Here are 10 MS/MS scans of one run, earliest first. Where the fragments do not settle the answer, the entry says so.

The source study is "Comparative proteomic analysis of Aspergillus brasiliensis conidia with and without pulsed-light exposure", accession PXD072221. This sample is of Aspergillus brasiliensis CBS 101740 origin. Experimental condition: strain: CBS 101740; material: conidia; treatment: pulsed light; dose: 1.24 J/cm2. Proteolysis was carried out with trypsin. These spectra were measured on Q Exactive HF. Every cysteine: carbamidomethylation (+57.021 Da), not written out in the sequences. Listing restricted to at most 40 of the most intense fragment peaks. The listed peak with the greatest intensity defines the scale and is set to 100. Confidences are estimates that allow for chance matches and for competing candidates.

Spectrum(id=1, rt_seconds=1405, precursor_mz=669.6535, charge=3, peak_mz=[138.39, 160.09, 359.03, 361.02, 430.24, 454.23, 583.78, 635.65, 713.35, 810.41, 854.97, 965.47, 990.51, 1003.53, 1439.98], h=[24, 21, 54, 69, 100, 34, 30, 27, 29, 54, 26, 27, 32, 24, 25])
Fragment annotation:
- 430.24: y4
- 713.35: y7 +PAD
- 810.41: y8 +P
- 454.23: y9^2 +P
Hits:
1. GTHVVSCSVDGPPPADPSAR picked at isotope +1	60%

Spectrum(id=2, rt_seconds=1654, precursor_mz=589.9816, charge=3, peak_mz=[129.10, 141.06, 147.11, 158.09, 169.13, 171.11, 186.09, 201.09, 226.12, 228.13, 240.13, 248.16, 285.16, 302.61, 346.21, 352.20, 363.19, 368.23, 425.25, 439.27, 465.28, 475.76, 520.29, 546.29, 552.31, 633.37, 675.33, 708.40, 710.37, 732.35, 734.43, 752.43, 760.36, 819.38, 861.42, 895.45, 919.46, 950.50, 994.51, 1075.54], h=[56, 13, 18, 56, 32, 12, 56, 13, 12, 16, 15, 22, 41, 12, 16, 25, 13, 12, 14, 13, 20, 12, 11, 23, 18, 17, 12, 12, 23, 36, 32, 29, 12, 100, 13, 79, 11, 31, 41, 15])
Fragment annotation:
- 147.11: y1 +K
- 346.21: y3 +AQ
- 546.29: y5 +AE
- 675.33: y6 +E
- 732.35: y7 +G
- 819.38: y8 +S
- 352.20: b3 +ITH
- 465.28: b4 +I
- 552.31: b5 +S
- 752.43: b7 +VT
- 425.25: b8^2 +P
- 129.10: y1-H2O
- 633.37: b6-H2O
- 734.43: b7-H2O
Hits:
1. ITHISVTPVSGEAEAQK picked at isotope +1	99%
Order not shown by the fragments: I1-H3, V6-T7, A13-E14, A15-Q16

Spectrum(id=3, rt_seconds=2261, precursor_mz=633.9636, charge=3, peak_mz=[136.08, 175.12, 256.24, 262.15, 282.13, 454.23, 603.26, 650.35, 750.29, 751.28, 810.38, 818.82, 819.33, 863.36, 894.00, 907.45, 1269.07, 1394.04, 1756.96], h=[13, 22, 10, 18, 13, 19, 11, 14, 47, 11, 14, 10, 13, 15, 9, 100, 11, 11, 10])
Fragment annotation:
- 175.12: y1 +R
- 650.35: y5
- 810.38: y6 +C
- 907.45: y7 +P
- 454.23: y7^2
- 750.29: b7
- 863.36: b8 +I
- 136.08: Y immonium
Hits:
1. THYM(ox)SGGIQPCNITFR picked at isotope +2	90%
Order not shown by the fragments: T1-G7, N12-F15

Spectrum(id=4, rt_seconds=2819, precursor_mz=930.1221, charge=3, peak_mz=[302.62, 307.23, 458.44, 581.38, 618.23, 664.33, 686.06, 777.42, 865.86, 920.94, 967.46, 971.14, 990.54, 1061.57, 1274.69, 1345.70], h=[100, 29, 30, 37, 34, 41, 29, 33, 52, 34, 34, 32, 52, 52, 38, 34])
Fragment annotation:
- 664.33: y6
- 777.42: y7 +I
- 990.54: y10 +GGV
- 1061.57: y11 +A
- 1274.69: y14 +GGV
- 1345.70: y15 +A
Hits:
1. SM(ox)QKENEYGSTAVAGGVAGGVIGQQGFK picked at isotope +2	60%

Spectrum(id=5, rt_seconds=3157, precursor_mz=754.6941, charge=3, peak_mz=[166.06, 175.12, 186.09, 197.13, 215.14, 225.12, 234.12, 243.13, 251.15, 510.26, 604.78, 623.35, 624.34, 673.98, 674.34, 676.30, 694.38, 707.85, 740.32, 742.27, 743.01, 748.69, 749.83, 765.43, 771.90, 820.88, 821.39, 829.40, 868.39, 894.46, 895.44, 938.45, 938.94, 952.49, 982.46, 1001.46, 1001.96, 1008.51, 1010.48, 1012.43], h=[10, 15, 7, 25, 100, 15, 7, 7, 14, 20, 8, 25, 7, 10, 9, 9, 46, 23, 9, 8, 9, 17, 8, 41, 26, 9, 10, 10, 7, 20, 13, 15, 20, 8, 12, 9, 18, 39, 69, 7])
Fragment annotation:
- 175.12: y1 +R
- 510.26: y4 +TSF
- 623.35: y5 +I
- 694.38: y6 +A
- 765.43: y7 +A
- 894.46: y8 +E
- 1008.51: y9 +N
- 829.40: y15^2
- 938.45: y17^2 +SM
- 1010.48: y19^2 +GS
- 673.98: y19^3
- 243.13: b2 +EI
- 742.27: b7
- 820.88: y15-NH3^2
- 1001.46: y19-H2O^2
- 1001.96: y19-NH3^2
- 225.12: b2-H2O
- 676.30: b13-NH3^2
- 740.32: b14-H2O^2
- 868.39: b17-NH3^2
- 215.14: a2
- 748.69: parent-H2O^3
Hits:
1. EIGSSMDKPSSINEAAITSFR plus a sodium ion in place of a proton (+21.982 Da), site not determined	90%

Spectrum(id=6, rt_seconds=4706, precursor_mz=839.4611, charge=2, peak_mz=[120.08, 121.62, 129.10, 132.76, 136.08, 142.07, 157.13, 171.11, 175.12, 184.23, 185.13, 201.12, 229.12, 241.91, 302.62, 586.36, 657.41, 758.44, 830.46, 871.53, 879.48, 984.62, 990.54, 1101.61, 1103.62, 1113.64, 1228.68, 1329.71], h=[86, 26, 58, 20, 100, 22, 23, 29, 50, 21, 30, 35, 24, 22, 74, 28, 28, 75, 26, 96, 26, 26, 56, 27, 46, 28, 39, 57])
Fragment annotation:
- 175.12: y1 +R
- 586.36: y5
- 657.41: y6 +A
- 758.44: y7 +T
- 871.53: y8 +L
- 984.62: y9 +I
- 1113.64: y10 +E
- 1228.68: y11 +D
- 1329.71: y12 +T
- 185.13: b2 +LA
- 157.13: a2
- 830.46: parent-NH3^2
- 171.11: int. GL
- 136.08: Y immonium
Hits:
1. LAYTDEILTAQGLIR picked at isotope +1	90%
Order not shown by the fragments: L1-A2, Q11-I14

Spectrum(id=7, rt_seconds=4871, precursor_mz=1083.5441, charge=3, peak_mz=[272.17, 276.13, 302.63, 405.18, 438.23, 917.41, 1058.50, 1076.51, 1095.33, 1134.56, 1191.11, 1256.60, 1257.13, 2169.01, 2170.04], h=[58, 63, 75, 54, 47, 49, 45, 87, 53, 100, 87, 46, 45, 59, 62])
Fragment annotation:
- 438.23: y3 +YQK
- 1134.56: y21^2
- 1191.11: y22^2 +I
- 2170.04: b20
- 1076.51: y20-NH3^2
- 276.13: int. FQ
- 405.18: int. FQE
Hits:
1. LAFQEFMIVPNTASSFSEGLRQGAEVYQK picked at isotope +1	60%

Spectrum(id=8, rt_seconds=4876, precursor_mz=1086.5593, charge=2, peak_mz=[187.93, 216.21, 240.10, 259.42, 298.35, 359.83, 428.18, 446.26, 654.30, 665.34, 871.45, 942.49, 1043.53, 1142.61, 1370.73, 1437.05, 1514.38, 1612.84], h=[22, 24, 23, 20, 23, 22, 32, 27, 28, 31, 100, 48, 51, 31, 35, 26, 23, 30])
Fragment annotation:
- 446.26: y4
- 871.45: y8
- 942.49: y9 +A
- 1043.53: y10 +T
- 1142.61: y11 +V
- 1370.73: y13 +LD
- 1612.84: y15 +LE
- 428.18: b5-H2O
Hits:
1. DTGATILELDVTAPQAELDAK picked at isotope +1	90%
Order not shown by the fragments: D1-I6, L7-E8, L9-D10, P14-E17, L18-K21

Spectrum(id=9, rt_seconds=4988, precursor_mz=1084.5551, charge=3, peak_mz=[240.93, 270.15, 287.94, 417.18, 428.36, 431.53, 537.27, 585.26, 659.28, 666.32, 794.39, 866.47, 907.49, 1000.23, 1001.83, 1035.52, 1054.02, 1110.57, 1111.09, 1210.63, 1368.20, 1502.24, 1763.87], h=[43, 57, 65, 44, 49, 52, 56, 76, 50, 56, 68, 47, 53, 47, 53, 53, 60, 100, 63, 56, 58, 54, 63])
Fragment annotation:
- 537.27: y4
- 794.39: y6 +KE
- 907.49: y7 +L
- 1035.52: y8 +Q
- 1763.87: y15
- 1054.02: y18^2 +TEI
- 1110.57: y19^2 +L
- 1502.24: y26^2
- 1001.83: y26^3
- 585.26: int. PATWE
Hits:
1. FVPATWEQALTEISSAQQNLQLKENEFK picked at isotope +2	90%
Order not shown by the fragments: F1-V2, P3-A9, T11-I13, S14-L20, K23-E24, N25-K28

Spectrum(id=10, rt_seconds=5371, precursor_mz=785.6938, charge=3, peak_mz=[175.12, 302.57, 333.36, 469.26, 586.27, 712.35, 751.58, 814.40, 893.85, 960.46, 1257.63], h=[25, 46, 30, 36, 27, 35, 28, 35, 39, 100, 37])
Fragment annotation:
- 175.12: y1 +R
- 469.26: y3 +FF
- 712.35: y5 +NE
- 960.46: y7 +FT
- 1257.63: y10 +PTV
Hits:
1. SGFDGPWDFSPTVFTNEFFR picked at isotope +2	90%
Order not shown by the fragments: S1-S10, P11-V13, F14-T15, N16-E17